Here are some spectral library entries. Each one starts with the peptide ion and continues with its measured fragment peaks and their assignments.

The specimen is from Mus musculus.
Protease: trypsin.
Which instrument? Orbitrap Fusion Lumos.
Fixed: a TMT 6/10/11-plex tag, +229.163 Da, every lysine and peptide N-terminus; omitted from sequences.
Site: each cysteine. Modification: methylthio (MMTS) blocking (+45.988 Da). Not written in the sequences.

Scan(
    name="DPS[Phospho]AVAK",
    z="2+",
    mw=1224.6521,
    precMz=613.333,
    peaks=[
    (102.055,6),
    (113.071,3),
    (159.076,10),
    (181.097,3),
    (185.092,8),
    (201.087,2),
    (209.092,7),
    (213.087,30),
    (228.098,3),
    (230.170,7,"whole tag"),
    (241.082,3),
    (251.113,3),
    (256.092,3),
    (259.092,4),
    (268.140,6),
    (270.108,21),
    (273.212,2),
    (274.103,3),
    (307.140,5),
    (309.155,3),
    (324.119,2),
    (325.151,8),
    (327.166,2),
    (337.150,2),
    (343.161,6),
    (345.197,23,"b1"),
    (353.145,5),
    (356.070,2),
    (357.067,2),
    (369.188,2),
    (371.156,7),
    (376.275,5,"y1"),
    (380.156,6),
    (397.182,3),
    (447.312,5,"y2"),
    (498.230,5),
    (509.198,5),
    (511.271,4,"b3-H3PO4"),
    (526.225,11),
    (555.339,6),
    (564.344,100,"prec-H3PO4^2"),
    (573.350,32),
    (617.418,4,"y4"),
    (627.273,10),
    (638.241,3),
    (655.268,41),
    (698.310,12),
    (708.294,3),
    (714.434,6),
    (726.305,35),
    (783.492,19,"y6-H3PO4"),
    (801.503,3),
    (809.341,3),
    (827.352,63),
    (837.336,6),
    (855.346,93),
    (969.425,4),
    (970.554,5),
    (972.565,4),
    (995.441,5),
    (1049.415,5),
    (1067.425,26),
    (1096.451,2),
    (1124.447,21)
]
)
Confidence: 0.98